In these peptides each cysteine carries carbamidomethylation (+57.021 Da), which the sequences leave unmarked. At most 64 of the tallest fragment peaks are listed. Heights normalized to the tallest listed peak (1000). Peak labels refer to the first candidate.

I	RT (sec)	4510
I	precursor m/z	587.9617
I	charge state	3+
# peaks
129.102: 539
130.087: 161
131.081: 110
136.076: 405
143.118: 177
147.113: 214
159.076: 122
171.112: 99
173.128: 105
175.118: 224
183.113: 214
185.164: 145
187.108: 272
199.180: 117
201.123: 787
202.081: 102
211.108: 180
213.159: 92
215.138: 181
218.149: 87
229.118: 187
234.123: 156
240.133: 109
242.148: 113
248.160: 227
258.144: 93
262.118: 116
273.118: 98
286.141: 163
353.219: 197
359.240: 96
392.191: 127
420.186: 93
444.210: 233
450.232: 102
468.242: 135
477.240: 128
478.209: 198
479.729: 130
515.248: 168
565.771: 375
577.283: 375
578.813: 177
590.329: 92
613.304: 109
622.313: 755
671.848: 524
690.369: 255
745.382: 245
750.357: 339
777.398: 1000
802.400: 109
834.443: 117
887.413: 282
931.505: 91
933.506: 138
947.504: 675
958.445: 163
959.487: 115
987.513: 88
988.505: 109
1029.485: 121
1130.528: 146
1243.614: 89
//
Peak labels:
y1 +R 175.118
y4 +SNT 477.240
y5 +I 590.329
y6 +C 750.357
y7 +H 887.413
y7 2+ 444.210
y8 +A 958.445
y8 2+ 479.729
y9 +A 1029.485
y9 2+ 515.248
y10 +T 1130.528
y10 2+ 565.771
y11 +L 1243.614
y11 2+ 622.313
y12 2+ +V 671.848
y13 2+ +F 745.382
y14 2+ +N 802.400
b2 +AS 159.076
b3 +N 273.118
b4 +F 420.186
y11-H2O 2+ 613.304
a2 131.081
a4 392.191
Suggested sequence: ASNFVLTAAHCISNTR
Assignment confidence: very strong, 99%
Calculated monoisotopic mass: 1760.8628 Da | Error: +0.3 ppm | Intensity explained: 35% | Bonds covered: 12 of 15 | Cleavage: one end was not made by the enzyme | Order not shown by the fragments: A1-S2, S13-T15

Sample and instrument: Proteins were cut into peptides with trypsin.